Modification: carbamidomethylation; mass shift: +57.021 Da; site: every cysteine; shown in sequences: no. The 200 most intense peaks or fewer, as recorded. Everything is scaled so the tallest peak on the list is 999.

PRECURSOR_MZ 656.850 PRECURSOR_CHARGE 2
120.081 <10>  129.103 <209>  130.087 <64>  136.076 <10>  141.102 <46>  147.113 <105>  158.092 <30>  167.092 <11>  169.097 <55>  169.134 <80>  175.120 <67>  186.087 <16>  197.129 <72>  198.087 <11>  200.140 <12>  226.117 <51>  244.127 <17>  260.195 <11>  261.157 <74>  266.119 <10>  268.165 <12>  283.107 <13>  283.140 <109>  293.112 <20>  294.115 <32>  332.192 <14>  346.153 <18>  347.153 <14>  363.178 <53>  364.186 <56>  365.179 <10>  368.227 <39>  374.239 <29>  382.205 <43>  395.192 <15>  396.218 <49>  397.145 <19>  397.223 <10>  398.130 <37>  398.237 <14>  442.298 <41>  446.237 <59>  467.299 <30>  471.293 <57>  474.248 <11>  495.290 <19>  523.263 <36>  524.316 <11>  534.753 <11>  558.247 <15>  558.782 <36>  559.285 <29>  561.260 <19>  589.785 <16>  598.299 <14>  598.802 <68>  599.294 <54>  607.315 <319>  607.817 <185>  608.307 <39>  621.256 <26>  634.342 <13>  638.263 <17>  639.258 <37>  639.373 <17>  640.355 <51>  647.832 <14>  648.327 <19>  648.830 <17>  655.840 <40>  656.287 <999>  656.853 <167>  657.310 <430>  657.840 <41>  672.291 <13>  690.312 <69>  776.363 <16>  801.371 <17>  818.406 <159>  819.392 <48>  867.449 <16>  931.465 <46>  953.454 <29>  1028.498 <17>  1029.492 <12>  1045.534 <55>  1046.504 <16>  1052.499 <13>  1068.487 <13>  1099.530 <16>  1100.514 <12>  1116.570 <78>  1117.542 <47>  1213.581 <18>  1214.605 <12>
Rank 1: VPANIKEDNANK (secure)
Bond coverage: 11 of 11
Residues the ladder does not order: none
Interpreted peaks: 147.11 y1, 261.16 y2, 332.19 y3, 446.24 y4, 561.26 y5, 690.31 y6, 818.41 y7, 1045.53 y9, 523.26 y9²⁺, 1116.57 y10, 558.78 y10²⁺, 607.32 y11²⁺, 197.13 b2, 268.17 b3, 382.21 b4, 495.29 b5, 867.45 b8, 129.10 y1-H2O, 130.09 y1-NH3, 244.13 y2-NH3, 672.29 y6-H2O, 801.37 y7-NH3, 1028.50 y9-NH3, 1099.53 y10-NH3, 598.30 y11-H2O²⁺, 598.80 y11-NH3²⁺, 365.18 b4-NH3, 169.13 a2, 467.30 a5, 647.83 parent-H2O²⁺, 648.33 parent-NH3²⁺, 141.10 internal PA-CO, 158.09 internal AN-CO, 169.10 internal PA, 186.09 internal AN, 283.14 internal PAN, 524.32 internal PANIK, 559.29 y10²⁺ M+1, 607.82 y11²⁺ M+1, 648.83 parent-NH3²⁺ M+1

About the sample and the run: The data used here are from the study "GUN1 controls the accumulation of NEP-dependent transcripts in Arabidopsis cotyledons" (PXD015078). Sample species: Arabidopsis thaliana. Sample conditions: strain: Col-0; genotype: wild type; material: seedlings (cotyledons); treatment: lincomycin; time: 6 days after sowing; extract: soluble protein fraction. The sample was digested using trypsin. The mass spectrometer was Q Exactive.